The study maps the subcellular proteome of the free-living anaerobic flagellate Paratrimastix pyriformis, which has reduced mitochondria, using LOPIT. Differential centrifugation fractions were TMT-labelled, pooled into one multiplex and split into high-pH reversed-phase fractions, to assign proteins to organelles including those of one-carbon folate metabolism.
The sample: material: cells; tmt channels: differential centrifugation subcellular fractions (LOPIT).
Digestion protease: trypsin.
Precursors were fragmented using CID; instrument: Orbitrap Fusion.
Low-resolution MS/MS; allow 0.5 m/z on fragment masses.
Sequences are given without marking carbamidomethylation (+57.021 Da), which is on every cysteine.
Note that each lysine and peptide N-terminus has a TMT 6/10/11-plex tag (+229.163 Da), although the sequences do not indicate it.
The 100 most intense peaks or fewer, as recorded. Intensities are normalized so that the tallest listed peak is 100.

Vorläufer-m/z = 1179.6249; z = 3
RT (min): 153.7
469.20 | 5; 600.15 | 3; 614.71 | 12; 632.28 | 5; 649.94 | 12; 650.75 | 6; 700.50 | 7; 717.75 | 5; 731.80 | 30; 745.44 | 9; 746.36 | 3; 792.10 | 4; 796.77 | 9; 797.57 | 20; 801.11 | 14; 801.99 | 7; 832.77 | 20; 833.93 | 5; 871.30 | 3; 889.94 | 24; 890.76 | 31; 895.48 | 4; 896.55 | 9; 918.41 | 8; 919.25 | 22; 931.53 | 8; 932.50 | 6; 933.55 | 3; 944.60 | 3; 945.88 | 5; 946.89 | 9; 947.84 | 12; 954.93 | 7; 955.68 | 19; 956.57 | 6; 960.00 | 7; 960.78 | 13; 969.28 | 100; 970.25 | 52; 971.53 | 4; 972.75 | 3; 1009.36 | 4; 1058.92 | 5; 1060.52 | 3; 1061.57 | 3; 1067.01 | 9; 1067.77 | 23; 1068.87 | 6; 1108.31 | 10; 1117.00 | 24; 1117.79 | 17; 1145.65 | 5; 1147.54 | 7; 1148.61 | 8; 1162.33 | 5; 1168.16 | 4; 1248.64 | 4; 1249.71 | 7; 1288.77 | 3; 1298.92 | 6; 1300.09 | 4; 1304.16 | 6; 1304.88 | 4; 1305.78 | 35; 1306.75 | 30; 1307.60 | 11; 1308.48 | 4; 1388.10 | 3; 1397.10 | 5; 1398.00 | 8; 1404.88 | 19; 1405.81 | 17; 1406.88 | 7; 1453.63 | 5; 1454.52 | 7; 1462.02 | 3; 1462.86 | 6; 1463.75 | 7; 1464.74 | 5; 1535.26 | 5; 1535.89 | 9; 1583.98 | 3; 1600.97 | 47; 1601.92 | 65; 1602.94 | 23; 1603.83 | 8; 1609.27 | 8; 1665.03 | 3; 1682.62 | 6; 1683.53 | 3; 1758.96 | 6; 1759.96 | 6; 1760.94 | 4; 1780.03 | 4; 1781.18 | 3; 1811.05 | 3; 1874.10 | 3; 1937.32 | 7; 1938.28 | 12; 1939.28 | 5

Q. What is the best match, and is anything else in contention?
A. LKPFPSVAYMADGTPVVGTSEGELYFFR
Conf.: 0.99

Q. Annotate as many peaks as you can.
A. b7++ = 614.71, b8++ = 649.94, b9++ = 731.80, y5 = 745.44, y5 13C = 746.36, y14++ = 801.11, b11++ = 832.77, b12++ = 889.94, y7 = 931.53, y7 13C = 932.50, b14++ = 969.28, y8 = 1060.52, b16++ = 1067.01, b17++ = 1117.00, y9 = 1147.54, b8 = 1298.92, b8 13C = 1300.09, y11 = 1305.78, y11 13C = 1306.75, b23++ = 1397.10, y12 = 1404.88, y12 13C = 1405.81, b24++ = 1453.63, b9 = 1462.02, y14 = 1600.97, y16 = 1758.96, y16 13C = 1759.96, y17 = 1874.10, b14 = 1937.32

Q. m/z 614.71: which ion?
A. The ion observed at m/z 614.71 is b7++. It represents the first 7 residues (LKPFPSV), charge 2+.

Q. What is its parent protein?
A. 77 kDa echinoderm microtubule-associated protein (PAPYR_3191, A0ABQ8UN01), residues 268 to 295.